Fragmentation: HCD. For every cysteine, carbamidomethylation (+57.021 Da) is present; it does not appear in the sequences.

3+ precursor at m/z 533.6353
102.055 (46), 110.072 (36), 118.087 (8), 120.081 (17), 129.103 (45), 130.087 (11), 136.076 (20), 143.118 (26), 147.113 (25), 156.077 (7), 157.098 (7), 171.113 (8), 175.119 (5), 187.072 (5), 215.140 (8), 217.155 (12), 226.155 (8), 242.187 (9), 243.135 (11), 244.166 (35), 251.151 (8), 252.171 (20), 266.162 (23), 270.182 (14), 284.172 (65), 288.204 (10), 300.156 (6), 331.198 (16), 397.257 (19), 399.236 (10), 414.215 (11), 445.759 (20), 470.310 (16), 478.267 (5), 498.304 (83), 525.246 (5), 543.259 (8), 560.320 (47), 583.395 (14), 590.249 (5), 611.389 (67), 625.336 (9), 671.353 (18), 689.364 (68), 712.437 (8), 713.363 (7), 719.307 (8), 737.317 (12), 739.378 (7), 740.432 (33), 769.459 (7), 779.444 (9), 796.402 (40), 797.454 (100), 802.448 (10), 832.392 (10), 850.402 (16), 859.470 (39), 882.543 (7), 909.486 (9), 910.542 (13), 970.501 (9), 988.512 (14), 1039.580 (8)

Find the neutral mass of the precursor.
Using (m/z − 1.00728) × 3, the mass is 1597.884 Da.

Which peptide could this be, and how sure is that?
LREVLEGLEYLHK
Match confidence: 99%

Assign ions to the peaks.
* 102.055 = immonium E
* 110.072 = immonium H
* 129.103 = y1-H2O
* 130.087 = y1-NH3
* 136.076 = immonium Y
* 143.118 = int(GL-CO)
* 147.113 = y1
* 171.113 = int(GL)
* 187.072 = int(EG)
* 215.140 = int(LE-CO)
* 243.135 = int(LE)
* 251.151 = int(LH)
* 266.162 = y2-H2O
* 284.172 = y2
* 300.156 = int(LEG)
* 397.257 = y3
* 399.236 = b3
* 414.215 = int(YLH)
* 470.310 = a4
* 498.304 = b4
* 543.259 = int(EYLH)
* 560.320 = y4
* 583.395 = a5
* 611.389 = b5
* 671.353 = y5-H2O
* 689.364 = y5
* 712.437 = a6
* 740.432 = b6
* 769.459 = a7
* 779.444 = b7-H2O
* 797.454 = b7
* 802.448 = y6
* 859.470 = y7
* 882.543 = a8
* 910.542 = b8
* 970.501 = y8-H2O
* 988.512 = y8
* 1039.580 = b9

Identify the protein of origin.
Serine/threonine-protein kinase OSR1 (OXSR1, O95747), residues 127 to 139.

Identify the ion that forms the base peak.
m/z 797.454 = b7; the first 7 residues (LREVLEG), charge 1+.